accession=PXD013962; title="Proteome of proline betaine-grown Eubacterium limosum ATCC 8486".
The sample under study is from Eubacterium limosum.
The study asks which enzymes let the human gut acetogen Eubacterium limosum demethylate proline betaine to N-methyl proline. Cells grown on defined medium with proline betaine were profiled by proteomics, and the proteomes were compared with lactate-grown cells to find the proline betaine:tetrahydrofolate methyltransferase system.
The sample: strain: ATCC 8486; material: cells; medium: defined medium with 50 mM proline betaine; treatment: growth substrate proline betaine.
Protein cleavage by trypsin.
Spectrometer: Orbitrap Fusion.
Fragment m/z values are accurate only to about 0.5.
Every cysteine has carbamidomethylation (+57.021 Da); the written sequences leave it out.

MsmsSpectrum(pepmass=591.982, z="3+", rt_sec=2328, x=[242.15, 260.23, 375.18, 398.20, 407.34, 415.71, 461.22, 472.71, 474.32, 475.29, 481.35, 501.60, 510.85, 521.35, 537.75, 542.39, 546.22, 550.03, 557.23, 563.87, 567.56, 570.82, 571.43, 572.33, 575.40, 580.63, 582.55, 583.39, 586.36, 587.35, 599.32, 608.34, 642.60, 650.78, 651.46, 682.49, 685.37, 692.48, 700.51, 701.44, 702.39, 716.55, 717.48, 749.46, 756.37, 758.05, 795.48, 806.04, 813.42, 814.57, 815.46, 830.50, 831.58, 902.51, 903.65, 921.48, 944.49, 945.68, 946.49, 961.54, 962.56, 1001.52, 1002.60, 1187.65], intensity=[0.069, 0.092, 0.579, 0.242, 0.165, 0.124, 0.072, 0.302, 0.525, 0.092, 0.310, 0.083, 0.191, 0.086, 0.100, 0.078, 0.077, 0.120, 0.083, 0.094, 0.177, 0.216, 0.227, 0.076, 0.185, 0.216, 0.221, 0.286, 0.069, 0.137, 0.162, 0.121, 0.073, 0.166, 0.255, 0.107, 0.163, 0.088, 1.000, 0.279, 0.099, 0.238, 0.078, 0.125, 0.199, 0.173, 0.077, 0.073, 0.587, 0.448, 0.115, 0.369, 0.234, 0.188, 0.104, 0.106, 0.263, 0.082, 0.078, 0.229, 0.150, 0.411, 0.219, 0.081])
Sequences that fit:
- LQIDETLMNELVDLK, almost certain
PTMs: none | Molecular formula: C77H132N18O27S | Bonds covered: 10 of 14 | From protein: Signal recognition particle protein (ffh, A0AAC9W485) | Protein positions: 196-210
Identified fragments:
ion	m/z
b2	242.15
y2	260.23
y3	375.18
b7-H2O++	398.20
y7++	415.71
b8++	472.71
y4	474.32
y4 13C	475.29
y8++	481.35
y9++	537.75
y5	587.35
b5	599.32
b11++	650.78
b12++	700.51
y6	716.55
y6 13C	717.48
b13++ or y13-H2O++	758.05
b7-H2O	795.48
b7	813.42
y7	830.50
y7 13C	831.58
b8	944.49
b8 13C	945.68
y8	961.54
y8 13C	962.56
b10	1187.65